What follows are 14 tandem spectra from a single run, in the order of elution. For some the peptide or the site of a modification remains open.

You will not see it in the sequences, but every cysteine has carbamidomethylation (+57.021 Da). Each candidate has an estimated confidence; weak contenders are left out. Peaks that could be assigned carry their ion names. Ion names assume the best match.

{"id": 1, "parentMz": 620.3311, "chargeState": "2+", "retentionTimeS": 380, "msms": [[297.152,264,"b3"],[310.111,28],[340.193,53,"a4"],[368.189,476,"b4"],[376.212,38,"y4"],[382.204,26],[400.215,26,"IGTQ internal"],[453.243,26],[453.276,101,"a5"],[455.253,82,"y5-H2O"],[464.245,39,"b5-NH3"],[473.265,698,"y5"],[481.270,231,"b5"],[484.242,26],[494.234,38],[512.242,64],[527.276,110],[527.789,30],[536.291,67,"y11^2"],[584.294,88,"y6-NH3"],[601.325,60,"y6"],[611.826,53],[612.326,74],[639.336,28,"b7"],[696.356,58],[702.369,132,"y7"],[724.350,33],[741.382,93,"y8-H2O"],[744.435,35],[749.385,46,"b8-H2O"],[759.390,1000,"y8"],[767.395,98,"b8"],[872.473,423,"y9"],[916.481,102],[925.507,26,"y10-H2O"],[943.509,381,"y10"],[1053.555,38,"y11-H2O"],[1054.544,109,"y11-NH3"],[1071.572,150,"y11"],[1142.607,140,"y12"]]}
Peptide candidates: {"PAQAIGTQPGATK": "99%"}

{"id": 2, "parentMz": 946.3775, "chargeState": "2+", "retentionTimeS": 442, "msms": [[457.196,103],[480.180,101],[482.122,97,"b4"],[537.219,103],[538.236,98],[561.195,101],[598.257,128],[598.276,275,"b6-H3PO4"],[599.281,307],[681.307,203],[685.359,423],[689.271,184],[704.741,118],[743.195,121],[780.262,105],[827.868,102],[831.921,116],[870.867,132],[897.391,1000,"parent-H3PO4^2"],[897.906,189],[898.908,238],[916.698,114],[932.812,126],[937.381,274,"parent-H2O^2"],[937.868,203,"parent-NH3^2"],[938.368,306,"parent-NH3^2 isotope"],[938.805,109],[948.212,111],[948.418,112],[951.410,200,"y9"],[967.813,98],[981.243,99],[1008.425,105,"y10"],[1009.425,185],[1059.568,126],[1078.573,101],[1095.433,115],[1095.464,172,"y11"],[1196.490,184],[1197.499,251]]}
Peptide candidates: {"AS(+79.97)NETLTSGSSSGSDQQR": "35%", "ASNET(+79.97)LTSGSSSGSDQQR": "25%", "ASNETLT(+79.97)SGSSSGSDQQR": "15%"}

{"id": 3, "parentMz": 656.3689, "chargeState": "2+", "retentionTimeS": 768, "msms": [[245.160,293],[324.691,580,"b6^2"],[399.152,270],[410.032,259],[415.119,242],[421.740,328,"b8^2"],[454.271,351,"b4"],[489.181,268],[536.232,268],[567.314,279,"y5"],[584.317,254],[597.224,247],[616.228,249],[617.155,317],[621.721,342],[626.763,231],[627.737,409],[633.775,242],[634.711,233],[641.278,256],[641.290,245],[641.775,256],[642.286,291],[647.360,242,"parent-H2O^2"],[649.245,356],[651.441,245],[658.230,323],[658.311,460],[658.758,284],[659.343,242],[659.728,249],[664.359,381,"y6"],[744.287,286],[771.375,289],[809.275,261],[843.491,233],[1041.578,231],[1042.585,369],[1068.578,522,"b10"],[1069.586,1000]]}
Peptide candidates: {"PVTRPPPPPEPK": "75%"}

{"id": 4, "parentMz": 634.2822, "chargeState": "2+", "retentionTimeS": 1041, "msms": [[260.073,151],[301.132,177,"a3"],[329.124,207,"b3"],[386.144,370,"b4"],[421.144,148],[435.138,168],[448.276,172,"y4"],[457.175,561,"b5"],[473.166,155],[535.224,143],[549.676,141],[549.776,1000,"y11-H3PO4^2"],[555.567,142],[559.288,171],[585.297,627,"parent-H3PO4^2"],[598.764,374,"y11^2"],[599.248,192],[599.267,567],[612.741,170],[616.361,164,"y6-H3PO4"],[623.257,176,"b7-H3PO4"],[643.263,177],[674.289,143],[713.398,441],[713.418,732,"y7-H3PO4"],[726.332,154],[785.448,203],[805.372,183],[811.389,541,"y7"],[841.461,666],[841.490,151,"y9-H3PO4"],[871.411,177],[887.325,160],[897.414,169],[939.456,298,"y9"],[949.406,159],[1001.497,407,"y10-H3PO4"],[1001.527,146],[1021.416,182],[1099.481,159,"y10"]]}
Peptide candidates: {"APCGAPS(+79.97)VTVTK": "90%"}

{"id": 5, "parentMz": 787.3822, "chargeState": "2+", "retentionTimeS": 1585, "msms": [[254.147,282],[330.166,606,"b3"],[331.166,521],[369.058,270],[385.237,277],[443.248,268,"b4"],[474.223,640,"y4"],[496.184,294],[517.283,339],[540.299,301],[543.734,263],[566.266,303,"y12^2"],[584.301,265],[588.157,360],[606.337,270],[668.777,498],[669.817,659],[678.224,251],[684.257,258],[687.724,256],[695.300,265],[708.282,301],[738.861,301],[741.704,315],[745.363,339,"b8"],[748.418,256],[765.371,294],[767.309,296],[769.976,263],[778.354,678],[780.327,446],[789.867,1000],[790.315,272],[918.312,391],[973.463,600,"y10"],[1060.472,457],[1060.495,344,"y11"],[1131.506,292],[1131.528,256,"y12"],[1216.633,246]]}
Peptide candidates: {"SLELASGSGQGLSPDR": "75%"}

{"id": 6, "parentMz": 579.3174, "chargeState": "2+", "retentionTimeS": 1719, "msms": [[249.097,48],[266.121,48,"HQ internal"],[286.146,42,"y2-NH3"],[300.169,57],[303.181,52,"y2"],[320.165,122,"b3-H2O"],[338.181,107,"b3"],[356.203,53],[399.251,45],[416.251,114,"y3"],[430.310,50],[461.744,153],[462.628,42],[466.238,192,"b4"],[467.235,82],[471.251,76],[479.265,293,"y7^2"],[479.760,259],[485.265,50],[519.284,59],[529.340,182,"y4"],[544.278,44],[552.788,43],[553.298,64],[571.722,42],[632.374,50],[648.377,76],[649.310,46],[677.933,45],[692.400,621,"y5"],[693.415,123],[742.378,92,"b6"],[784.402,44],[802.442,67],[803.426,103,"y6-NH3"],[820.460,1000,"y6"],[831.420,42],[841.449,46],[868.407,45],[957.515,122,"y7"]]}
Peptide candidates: {"SIHQYLLQR": "99%"}

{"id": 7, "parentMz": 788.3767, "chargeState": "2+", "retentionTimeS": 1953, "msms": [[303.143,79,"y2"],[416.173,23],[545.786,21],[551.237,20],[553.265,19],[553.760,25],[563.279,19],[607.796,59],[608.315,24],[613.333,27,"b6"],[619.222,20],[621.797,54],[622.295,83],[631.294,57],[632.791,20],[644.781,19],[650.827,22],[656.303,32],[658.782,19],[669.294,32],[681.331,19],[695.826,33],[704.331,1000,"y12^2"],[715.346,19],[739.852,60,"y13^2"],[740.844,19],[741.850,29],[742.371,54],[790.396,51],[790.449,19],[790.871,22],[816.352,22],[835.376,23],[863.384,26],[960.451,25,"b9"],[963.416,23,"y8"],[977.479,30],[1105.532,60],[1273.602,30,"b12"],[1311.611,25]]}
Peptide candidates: {"PAPPLHESMALEHF": "85%"}

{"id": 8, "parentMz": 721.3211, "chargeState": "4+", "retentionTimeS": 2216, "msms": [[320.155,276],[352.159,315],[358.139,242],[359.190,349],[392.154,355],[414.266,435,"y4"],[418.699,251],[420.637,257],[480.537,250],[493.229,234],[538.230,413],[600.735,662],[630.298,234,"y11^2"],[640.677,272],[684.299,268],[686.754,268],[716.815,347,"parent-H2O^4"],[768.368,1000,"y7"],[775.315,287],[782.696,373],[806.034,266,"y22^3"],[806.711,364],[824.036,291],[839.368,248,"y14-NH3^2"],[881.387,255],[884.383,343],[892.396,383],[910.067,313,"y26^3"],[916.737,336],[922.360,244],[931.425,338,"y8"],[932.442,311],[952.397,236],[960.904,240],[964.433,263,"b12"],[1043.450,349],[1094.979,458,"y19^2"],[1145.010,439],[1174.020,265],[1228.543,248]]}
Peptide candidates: {"GPN(-17.03)GASAGVAAQHSQCFAAWYGHCPGLK": "30%"}

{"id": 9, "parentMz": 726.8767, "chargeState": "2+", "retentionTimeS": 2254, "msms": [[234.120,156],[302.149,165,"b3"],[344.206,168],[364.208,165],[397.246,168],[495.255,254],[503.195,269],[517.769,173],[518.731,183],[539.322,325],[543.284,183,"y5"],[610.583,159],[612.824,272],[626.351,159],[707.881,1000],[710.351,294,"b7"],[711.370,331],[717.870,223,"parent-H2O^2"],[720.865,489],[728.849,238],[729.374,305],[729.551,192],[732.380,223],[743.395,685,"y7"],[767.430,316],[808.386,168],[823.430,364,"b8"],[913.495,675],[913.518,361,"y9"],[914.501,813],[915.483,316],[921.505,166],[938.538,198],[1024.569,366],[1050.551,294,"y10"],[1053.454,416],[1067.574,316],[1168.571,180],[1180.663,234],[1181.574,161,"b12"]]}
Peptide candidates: {"VMATHGILSAEAPR": "90%"}

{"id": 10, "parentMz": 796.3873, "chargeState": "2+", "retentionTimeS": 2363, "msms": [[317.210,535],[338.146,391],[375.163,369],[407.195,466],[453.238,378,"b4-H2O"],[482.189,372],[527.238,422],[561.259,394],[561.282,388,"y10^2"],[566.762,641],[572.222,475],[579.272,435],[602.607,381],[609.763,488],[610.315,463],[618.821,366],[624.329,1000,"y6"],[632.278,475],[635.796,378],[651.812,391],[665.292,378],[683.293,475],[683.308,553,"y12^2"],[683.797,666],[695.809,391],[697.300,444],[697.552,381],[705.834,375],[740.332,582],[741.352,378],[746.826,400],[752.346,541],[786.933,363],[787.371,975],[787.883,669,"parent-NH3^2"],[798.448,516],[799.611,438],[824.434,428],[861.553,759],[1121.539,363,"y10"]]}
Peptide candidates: {"LIEDHCSLGSYGLK": "45%"}

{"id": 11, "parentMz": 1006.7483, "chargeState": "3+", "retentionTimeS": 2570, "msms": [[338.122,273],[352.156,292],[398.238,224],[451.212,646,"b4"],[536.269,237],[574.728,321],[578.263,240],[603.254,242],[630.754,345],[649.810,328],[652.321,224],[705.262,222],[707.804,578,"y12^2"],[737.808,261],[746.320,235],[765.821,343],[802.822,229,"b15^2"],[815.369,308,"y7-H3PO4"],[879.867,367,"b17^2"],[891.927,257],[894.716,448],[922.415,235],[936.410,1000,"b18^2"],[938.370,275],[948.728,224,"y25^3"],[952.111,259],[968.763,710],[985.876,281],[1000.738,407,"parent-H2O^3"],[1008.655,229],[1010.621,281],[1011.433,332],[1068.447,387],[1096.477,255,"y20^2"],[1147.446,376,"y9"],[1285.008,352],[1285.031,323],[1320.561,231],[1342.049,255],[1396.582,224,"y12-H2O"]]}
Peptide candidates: {"SSYLCESGPQAHATDPGIFSS(+79.97)PVCTNR": "45%"}

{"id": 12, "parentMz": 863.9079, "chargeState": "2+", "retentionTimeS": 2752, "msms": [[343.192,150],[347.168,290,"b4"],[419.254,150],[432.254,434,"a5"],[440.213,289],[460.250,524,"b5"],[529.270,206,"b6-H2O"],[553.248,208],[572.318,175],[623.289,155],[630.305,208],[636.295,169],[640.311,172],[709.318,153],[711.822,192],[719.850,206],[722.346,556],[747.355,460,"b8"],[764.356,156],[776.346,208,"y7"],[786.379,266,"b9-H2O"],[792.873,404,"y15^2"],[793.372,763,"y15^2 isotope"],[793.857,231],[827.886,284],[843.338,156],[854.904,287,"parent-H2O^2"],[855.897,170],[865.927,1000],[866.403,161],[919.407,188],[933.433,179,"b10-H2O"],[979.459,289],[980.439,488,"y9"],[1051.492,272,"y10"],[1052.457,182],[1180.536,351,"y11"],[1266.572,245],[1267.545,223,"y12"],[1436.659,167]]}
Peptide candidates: {"AAFGLSEAGFN(-17.03)TACVTK": "35%"}

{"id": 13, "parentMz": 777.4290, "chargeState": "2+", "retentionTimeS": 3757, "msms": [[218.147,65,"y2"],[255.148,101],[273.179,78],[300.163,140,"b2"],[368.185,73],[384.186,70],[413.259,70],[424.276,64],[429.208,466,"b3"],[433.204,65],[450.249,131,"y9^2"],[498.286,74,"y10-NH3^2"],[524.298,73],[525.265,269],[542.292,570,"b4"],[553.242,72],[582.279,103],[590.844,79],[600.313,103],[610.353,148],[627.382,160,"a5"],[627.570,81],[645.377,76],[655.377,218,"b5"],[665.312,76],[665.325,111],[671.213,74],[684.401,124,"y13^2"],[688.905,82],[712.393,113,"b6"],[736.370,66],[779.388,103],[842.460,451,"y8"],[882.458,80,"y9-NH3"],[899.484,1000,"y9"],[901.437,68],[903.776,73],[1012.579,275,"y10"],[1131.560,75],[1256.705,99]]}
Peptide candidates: {"WLELLGPNNSLVAK": "90%"}

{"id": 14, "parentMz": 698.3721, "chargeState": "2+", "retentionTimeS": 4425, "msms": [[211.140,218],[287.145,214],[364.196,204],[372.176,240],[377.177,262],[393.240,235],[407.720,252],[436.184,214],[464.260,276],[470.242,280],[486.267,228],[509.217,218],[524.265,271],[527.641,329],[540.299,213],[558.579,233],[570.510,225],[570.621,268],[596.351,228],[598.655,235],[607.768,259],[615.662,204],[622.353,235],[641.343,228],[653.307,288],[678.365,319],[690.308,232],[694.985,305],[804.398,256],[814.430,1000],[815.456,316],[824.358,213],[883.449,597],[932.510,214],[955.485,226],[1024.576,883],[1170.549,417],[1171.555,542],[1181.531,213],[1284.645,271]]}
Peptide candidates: unassigned

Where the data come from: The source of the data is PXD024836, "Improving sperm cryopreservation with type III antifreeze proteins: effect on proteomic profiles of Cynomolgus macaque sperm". The study asks how antifreeze protein III (AFP III) protects cynomolgus macaque sperm during cryopreservation. Sperm proteomes of three groups were compared: fresh sperm, sperm frozen-thawed without AFP III, and sperm frozen-thawed with 0.1 µg/ml AFP III. Conditions of this sample: organism: Macaca fascicularis; material: sperm. Protease used: trypsin. The data come from timsTOF Pro.